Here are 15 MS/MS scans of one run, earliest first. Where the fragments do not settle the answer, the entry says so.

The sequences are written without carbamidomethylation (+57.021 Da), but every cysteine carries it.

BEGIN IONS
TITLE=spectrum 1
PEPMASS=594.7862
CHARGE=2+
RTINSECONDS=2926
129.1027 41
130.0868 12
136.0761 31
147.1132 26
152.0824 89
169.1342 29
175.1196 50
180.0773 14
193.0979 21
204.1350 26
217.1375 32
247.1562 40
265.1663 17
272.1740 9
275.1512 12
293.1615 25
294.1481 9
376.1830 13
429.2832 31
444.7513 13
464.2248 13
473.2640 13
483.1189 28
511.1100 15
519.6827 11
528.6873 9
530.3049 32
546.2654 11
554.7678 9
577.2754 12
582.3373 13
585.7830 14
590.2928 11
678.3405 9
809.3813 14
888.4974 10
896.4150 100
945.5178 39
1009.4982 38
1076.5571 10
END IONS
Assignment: KGDEGVGGGGGGGGK 60%
Precursor neutral mass: 1187.558 Da
Fragment annotation:
ion	m/z
y1	147.1132
y2	204.1350
y8	546.2654
y1-H2O	129.1027
y1-NH3	130.0868
p-H2O^2	585.7830
Apparently also in the isolation window: IMGPNFTPGKK/2 at m/z 595.32, with y4 429.2832, y8 888.4974, y9 945.5178, y10 1076.5571

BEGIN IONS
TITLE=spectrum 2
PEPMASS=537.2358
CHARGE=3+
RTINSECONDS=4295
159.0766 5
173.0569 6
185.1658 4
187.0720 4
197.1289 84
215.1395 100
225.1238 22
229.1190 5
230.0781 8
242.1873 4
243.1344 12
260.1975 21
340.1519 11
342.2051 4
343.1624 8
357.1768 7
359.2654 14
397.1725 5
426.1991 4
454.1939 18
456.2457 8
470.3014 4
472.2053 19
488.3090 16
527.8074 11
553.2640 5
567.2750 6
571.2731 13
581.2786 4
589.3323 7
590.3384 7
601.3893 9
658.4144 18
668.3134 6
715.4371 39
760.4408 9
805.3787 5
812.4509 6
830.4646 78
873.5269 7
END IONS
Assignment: GEMMDLQHGSAFMR 70%
Precursor neutral mass: 1608.686 Da
Fragment annotation:
ion	m/z
y6	668.3134
y7	805.3787
y10^2	581.2786
b2	187.0720
a2	159.0766

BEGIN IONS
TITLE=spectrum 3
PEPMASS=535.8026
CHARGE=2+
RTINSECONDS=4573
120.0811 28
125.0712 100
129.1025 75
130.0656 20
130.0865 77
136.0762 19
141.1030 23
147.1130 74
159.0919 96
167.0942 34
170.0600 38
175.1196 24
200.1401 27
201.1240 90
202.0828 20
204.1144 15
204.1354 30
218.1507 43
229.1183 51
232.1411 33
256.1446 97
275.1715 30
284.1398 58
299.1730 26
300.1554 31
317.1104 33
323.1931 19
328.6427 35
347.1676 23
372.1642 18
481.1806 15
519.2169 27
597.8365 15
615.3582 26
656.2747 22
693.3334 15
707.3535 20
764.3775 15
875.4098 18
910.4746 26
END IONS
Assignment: DLNLAIANAR 40%; or ATPENIARAK 10%
Another sequence also explains some of the peaks.
Precursor neutral mass: 1069.591 Da
Fragment annotation, taking the likeliest candidate:
ion	m/z
y1	175.1196
y6	615.3582
b2	229.1183
a2	201.1240

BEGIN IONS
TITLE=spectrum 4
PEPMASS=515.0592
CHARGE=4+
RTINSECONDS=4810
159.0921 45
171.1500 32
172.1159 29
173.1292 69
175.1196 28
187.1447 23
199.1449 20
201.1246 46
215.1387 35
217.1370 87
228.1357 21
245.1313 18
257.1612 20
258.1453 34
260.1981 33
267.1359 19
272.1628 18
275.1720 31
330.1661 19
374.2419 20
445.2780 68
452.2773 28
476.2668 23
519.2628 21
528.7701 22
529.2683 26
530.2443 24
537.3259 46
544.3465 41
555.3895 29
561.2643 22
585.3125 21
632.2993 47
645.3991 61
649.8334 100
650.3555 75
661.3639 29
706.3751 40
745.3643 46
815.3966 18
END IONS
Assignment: KVTLIPGHGIGPEITVAVQK 90%
Modifications: none | Theoretical neutral mass: 2056.2045 Da | Share of listed intensity explained: 29% | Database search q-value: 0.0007 | Precursor neutral mass: 2056.208 Da
Fragment annotation:
ion	m/z
y2	275.1720
y3	374.2419
y4	445.2780
y5	544.3465
y6	645.3991
b5	555.3895
b9^2	452.2773
b11^2	537.3259
y2-H2O	257.1612
y2-NH3	258.1453
GIG internal	228.1357
TVA internal	272.1628

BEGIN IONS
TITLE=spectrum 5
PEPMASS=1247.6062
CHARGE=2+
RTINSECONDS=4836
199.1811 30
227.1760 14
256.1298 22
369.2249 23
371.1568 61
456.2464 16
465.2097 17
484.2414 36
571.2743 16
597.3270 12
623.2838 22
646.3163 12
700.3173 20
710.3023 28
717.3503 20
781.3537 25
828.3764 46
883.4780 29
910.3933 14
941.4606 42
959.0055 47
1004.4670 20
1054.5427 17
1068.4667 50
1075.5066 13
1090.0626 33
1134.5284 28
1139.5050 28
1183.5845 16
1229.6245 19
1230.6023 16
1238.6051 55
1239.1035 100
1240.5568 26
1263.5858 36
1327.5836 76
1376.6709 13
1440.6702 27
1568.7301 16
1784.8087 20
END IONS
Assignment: IIPASDLSEQISTAGTEASGTGNM(+15.99)K 99%
Modifications: oxidation on M24 | Theoretical neutral mass: 2493.1905 Da | Share of listed intensity explained: 71% | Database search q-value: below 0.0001 | Precursor neutral mass: 2493.198 Da
Fragment annotation:
ion	m/z
y4	465.2097
y6	623.2838
y8	781.3537
y9	910.3933
y11	1068.4667
y12	1139.5050
y13	1240.5568
y14	1327.5836
y15	1440.6702
y16	1568.7301
y18	1784.8087
y23^2	1134.5284
b2	227.1760
b6	597.3270
b10	1054.5427
y7-CH4SO	646.3163
y8-CH4SO	717.3503
y11-CH4SO	1004.4670
y12-CH4SO	1075.5066
y14-CH4SO	1263.5858
y15-CH4SO	1376.6709
a2	199.1811
p-H2O^2	1238.6051
p-NH3^2	1239.1035
PAS internal	256.1298
PASD internal	371.1568
PASDL internal	484.2414
PASDLS internal	571.2743

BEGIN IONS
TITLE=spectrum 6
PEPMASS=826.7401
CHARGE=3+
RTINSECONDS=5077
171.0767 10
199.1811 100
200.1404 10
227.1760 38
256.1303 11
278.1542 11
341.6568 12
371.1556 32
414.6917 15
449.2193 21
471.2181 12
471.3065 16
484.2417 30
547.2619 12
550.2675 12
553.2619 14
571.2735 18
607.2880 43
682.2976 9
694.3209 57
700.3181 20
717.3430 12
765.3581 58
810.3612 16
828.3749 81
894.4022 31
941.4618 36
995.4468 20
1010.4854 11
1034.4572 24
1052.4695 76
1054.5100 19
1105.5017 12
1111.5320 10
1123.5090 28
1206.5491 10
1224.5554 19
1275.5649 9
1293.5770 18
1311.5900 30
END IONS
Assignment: IIPASDLSEQISTAGTEASGTGNMK 99%
Modifications: none | Theoretical neutral mass: 2477.1955 Da | Share of listed intensity explained: 68% | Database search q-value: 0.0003 | Precursor neutral mass: 2477.198 Da
Fragment annotation:
ion	m/z
y2	278.1542
y4	449.2193
y5	550.2675
y6	607.2880
y7	694.3209
y8	765.3581
y9	894.4022
y10	995.4468
y11	1052.4695
y12	1123.5090
y13	1224.5554
y14	1311.5900
b2	227.1760
y11-H2O	1034.4572
y12-H2O	1105.5017
y13-H2O	1206.5491
y14-H2O	1293.5770
a2	199.1811
PAS internal	256.1303
PASD internal	371.1556
PASDL internal	484.2417
PASDLS internal	571.2735

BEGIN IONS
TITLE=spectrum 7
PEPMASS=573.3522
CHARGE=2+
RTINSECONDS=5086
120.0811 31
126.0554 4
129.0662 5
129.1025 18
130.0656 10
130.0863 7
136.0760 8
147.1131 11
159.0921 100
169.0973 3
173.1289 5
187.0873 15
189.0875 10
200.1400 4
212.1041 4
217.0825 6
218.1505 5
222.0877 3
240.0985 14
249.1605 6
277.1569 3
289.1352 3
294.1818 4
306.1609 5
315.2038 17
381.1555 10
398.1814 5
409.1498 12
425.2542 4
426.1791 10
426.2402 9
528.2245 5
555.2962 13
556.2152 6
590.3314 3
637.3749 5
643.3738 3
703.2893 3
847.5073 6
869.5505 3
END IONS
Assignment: LYLINSPVVK 50%
Precursor neutral mass: 1144.690 Da
Fragment annotation:
ion	m/z
y1	147.1131
y6	643.3738
y8	869.5505
b2	277.1569
y1-H2O	129.1025
y1-NH3	130.0863
a2	249.1605
Imm-Y	136.0760

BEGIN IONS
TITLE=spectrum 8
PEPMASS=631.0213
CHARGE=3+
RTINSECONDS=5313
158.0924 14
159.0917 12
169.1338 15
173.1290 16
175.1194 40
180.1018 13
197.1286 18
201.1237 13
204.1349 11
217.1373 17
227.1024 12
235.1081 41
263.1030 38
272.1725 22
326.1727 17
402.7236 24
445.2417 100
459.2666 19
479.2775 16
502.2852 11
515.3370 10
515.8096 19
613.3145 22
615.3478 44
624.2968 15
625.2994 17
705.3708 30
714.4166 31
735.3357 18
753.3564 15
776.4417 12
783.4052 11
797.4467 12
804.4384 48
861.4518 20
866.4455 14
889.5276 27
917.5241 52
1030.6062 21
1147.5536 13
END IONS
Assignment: RPPQPEVILM(+15.99)VGLPGSGK 99%
Modifications: oxidation on M10 | Theoretical neutral mass: 1890.0397 Da | Share of listed intensity explained: 55% | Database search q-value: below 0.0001 | Precursor neutral mass: 1890.042 Da
Fragment annotation:
ion	m/z
y2	204.1349
y5	445.2417
y7	615.3478
y8	714.4166
y9	861.4518
b4	479.2775
b6	705.3708
b7	804.4384
b7^2	402.7236
b8	917.5241
b8^2	459.2666
b9	1030.6062
b9^2	515.8096
a7	776.4417
a8	889.5276
PE internal	227.1024
PEV internal	326.1727

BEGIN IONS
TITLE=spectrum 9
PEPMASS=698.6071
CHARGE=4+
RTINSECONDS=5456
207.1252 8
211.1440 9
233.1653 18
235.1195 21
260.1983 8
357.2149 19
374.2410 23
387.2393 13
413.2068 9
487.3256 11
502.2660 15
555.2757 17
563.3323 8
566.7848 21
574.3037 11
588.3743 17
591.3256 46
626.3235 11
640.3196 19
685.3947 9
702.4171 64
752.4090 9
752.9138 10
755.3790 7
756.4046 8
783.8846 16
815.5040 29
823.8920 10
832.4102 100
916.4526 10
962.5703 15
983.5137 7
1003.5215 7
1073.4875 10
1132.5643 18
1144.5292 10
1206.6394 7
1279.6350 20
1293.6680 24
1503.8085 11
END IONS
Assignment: LLEETGICIVPGSGFGQRPGTYHFR 60%
Precursor neutral mass: 2790.399 Da
Fragment annotation:
ion	m/z
y13^2	755.3790
y14^2	783.8846
y15^2	832.4102
y15^3	555.2757
b7	756.4046
b8	916.4526
y15-NH3^2	823.8920

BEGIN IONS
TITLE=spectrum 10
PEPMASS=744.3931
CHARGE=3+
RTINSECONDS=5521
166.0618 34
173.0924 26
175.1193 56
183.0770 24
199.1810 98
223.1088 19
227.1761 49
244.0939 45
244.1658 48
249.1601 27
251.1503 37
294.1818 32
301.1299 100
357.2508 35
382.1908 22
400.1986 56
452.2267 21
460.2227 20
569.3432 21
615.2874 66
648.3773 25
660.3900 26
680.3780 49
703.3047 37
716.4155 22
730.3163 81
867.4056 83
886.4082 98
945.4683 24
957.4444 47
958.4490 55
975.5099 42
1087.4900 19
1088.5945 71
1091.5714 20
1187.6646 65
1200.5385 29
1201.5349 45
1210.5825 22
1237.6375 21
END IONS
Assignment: EAGAGQLAISLEGPSKAEIDFK 60%
Precursor neutral mass: 2230.157 Da
Fragment annotation:
ion	m/z
y2	294.1818
y10	1091.5714
b2-H2O	183.0770
a2	173.0924

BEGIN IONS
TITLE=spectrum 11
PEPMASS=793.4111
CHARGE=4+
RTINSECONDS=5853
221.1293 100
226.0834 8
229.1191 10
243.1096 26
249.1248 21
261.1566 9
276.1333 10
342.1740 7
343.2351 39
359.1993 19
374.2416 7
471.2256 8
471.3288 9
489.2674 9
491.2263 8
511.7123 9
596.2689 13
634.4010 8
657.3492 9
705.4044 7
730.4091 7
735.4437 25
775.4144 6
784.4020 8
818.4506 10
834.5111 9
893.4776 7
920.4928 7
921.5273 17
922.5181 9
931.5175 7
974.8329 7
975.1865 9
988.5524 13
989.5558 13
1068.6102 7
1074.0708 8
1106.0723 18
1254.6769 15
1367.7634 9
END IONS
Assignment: TFNQVEIKPEM(+15.99)IGHYLGEFSVTYKPVK 90%
Modifications: oxidation on M11 | Theoretical neutral mass: 3169.6158 Da | Share of listed intensity explained: 58% | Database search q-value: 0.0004 | Precursor neutral mass: 3169.615 Da
Fragment annotation:
ion	m/z
y3	343.2351
y4	471.3288
y5	634.4010
y6	735.4437
y7	834.5111
y9	1068.6102
y11	1254.6769
y12	1367.7634
y19^2	1106.0723
y25^3	974.8329
b2	249.1248
b4	491.2263
y19-CH4SO^2	1074.0708
a2	221.1293
VE internal	229.1191
NQ internal	243.1096

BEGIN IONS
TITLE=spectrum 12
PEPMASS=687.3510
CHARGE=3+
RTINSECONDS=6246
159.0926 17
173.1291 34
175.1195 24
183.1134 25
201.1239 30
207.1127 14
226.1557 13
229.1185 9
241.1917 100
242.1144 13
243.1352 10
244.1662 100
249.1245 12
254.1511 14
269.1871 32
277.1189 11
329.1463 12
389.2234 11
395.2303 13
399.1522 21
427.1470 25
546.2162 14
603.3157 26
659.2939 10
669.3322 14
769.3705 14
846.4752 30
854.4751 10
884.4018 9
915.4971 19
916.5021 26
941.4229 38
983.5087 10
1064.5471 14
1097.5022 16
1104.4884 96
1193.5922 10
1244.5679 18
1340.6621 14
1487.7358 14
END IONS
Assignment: ISATSIFFESMPYKVDPK 90%
Modifications: none | Theoretical neutral mass: 2059.0336 Da | Share of listed intensity explained: 34% | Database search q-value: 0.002 | Precursor neutral mass: 2059.031 Da
Fragment annotation:
ion	m/z
y2	244.1662
y7	846.4752
y9	1064.5471
y10	1193.5922
y11	1340.6621
y12	1487.7358
b2	201.1239
y2-H2O	226.1557
b2-H2O	183.1134
b3-H2O	254.1511
a2	173.1291
PYKVD internal	603.3157

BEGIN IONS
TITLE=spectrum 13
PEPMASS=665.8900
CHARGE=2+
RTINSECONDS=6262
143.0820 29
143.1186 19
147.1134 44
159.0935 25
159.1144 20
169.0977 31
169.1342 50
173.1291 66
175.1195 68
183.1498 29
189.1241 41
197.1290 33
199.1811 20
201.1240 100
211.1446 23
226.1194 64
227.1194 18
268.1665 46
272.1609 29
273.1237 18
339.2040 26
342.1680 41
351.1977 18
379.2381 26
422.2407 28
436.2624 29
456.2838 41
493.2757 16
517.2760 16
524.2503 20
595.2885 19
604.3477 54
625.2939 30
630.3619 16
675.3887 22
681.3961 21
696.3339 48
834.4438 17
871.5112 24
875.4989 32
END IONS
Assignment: no peptide assigned
Precursor neutral mass: 1329.765 Da

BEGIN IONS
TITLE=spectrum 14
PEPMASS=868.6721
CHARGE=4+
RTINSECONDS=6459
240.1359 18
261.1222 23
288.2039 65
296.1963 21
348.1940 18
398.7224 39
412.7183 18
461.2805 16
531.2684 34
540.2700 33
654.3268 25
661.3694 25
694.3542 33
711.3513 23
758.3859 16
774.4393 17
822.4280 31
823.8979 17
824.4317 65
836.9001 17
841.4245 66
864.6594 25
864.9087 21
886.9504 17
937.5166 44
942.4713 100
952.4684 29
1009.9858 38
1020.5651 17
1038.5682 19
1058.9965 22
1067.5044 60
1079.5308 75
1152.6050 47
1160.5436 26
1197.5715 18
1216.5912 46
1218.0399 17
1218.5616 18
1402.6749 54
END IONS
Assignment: YPIEHGIVTNWDDMERIWHHTFYNELR 90%
Modifications: none | Theoretical neutral mass: 3470.6255 Da | Share of listed intensity explained: 42% | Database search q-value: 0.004 | Precursor neutral mass: 3470.659 Da
Fragment annotation:
ion	m/z
y2	288.2039
y5	694.3542
y6	841.4245
y7	942.4713
y8	1079.5308
y8^2	540.2700
y9	1216.5912
y10	1402.6749
y11^2	758.3859
b2	261.1222
y8-H2O^2	531.2684

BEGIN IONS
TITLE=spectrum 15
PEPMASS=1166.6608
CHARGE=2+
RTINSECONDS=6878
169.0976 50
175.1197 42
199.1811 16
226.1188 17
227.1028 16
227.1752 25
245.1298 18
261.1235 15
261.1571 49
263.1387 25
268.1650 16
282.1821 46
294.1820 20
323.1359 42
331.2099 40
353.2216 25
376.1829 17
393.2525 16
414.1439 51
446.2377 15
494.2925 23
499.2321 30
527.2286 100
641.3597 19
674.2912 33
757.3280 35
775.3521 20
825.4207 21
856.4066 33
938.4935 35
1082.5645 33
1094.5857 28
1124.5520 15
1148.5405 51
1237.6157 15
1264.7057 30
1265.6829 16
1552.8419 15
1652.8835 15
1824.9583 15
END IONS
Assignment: IIPAIATTTSVVAGLVCLELYK 75%
Precursor neutral mass: 2331.307 Da
Fragment annotation:
ion	m/z
y6	825.4207
y9	1094.5857
y11	1264.7057
y15	1652.8835
y17	1824.9583
b2	227.1752
a2	199.1811

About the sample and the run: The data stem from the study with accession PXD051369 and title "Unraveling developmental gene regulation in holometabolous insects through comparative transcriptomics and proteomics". The sample material stems from Bombyx mori. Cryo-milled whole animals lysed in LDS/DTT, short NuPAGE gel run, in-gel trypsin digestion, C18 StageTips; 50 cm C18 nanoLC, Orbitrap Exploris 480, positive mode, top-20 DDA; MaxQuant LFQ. Digestion protease: trypsin. For these measurements the instrument was Orbitrap Exploris 480 and fragmentation was done by HCD.